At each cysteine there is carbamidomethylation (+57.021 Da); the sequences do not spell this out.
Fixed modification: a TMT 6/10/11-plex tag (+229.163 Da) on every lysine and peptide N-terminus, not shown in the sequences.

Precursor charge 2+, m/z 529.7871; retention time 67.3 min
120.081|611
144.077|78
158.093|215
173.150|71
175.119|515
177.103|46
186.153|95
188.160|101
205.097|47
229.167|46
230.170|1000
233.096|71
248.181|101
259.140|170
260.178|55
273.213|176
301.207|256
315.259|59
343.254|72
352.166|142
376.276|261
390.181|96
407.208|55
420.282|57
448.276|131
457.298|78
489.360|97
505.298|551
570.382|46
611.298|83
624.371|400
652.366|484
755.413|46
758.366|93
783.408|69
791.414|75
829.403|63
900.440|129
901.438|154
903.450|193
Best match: AFGFMTR
Estimated probability: 99%
PTMs: only the fixed ones
Chemical formula: C46[13C]4H76N11[15N]O11S
Calculated mass: 1057.5582 Da
Error: +1.4 ppm
Intensity explained: 75%
Bond coverage: 6 of 6
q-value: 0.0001
Organism: Mus musculus
Peak labels:
mz,ion
175.119,y1
407.208,y3
611.298,y5
758.366,y6
301.207,b1
448.276,b2
505.298,b3
652.366,b4
783.408,b5
158.093,y1-NH3
259.140,y2-NH3
390.181,y3-NH3
273.213,a1
420.282,a2
624.371,a4
755.413,a5
177.103,internal FG-CO
205.097,internal FG
233.096,internal MT
352.166,internal FGF
120.081,immonium F
230.170,tag ion

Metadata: Species: Mus musculus. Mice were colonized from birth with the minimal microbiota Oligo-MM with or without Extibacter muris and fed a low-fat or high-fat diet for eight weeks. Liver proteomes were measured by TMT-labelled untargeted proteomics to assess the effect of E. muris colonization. The proteins underwent trypsin digestion. What were the spectra measured on? Q Exactive HF.